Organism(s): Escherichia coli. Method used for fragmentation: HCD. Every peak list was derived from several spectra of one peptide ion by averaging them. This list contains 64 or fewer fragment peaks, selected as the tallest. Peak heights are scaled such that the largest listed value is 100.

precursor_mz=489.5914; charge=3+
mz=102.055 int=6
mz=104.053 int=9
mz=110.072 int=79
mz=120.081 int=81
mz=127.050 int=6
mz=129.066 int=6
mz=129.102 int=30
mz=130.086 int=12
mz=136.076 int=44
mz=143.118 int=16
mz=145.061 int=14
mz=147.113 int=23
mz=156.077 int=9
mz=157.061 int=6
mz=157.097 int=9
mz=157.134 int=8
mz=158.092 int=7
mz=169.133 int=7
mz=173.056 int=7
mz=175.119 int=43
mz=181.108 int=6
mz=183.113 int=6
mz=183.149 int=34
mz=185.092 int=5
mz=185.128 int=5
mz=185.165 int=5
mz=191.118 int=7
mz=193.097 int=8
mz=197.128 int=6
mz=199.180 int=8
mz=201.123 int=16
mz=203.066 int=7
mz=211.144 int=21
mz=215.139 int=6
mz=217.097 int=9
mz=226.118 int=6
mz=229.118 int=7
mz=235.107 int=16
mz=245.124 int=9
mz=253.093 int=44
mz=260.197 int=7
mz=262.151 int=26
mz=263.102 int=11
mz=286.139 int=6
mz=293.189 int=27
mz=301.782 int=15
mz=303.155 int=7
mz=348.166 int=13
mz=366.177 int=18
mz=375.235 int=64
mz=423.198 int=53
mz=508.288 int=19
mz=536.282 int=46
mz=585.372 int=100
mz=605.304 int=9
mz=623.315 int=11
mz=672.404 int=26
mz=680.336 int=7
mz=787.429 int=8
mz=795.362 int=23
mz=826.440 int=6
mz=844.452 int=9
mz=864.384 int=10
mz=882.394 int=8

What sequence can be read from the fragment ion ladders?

The precursor sits at m/z 489.5914 with charge 3+, so the neutral mass is 1465.752 Da.

y ions read from the C-terminal end; the starting point is water plus a proton (19.018):
y1 175.119: +156.101 = R
y2 262.151: +87.032 = S
y3 375.235: +113.084 = L/I
y5 585.372: +210.137 = tentatively L/I + P, order unknown
y6 672.404: +87.032 = S
y7 787.429: +115.025 = D
y8 844.452: +57.023 = G
Remainder from the last y ion to MH+: 622.31 = a gap, not read here

b fragments, read from the N-terminus, starting with one proton (1.007):
b2 253.093: +252.086 = tentatively D + H, order unknown
b3 366.177: +113.084 = L/I
b4 423.198: +57.021 = G
b5 536.282: +113.084 = L/I
b6 623.315: +87.033 = S
b7 680.336: +57.021 = G
b8 795.362: +115.026 = D
b9 882.394: +87.032 = S

So far the sequence reads <gap 252.086>LGLSGDS<gap 210.137>LSR, with masses in place of the unread parts. L = Leu or Ile.

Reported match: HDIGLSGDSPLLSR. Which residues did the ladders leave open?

HD accounts for the 252.086 gap (calc. 252.086).
PL accounts for the 210.137 gap (calc. 210.137).
Its calculated mass is 1465.753 Da, and the precursor gives 1465.752.

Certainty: firm
Assignments:
m/z 110.072: imm(H)
m/z 127.050: b2++
m/z 145.061: SG internal
m/z 157.097: SP-CO internal
m/z 158.092: y1-NH3
m/z 173.056: GD internal
m/z 175.119: y1
m/z 183.113: LS-H2O internal
m/z 183.149: PL-CO internal
m/z 185.092: SP internal
m/z 201.123: LS internal
m/z 203.066: DS internal
m/z 211.144: PL internal
m/z 229.118: DI internal
m/z 245.124: y2-NH3
m/z 253.093: b2
m/z 262.151: y2
m/z 286.139: DIG internal
m/z 293.189: y5++
m/z 303.155: b6-H2O++
m/z 348.166: b3-H2O
m/z 366.177: b3
m/z 375.235: y3
m/z 423.198: b4
m/z 508.288: a5
m/z 536.282: b5
m/z 585.372: y5
m/z 605.304: b6-H2O
m/z 623.315: b6
m/z 672.404: y6
m/z 680.336: b7
m/z 787.429: y7
m/z 795.362: b8
m/z 826.440: y8-H2O
m/z 844.452: y8
m/z 864.384: b9-H2O
m/z 882.394: b9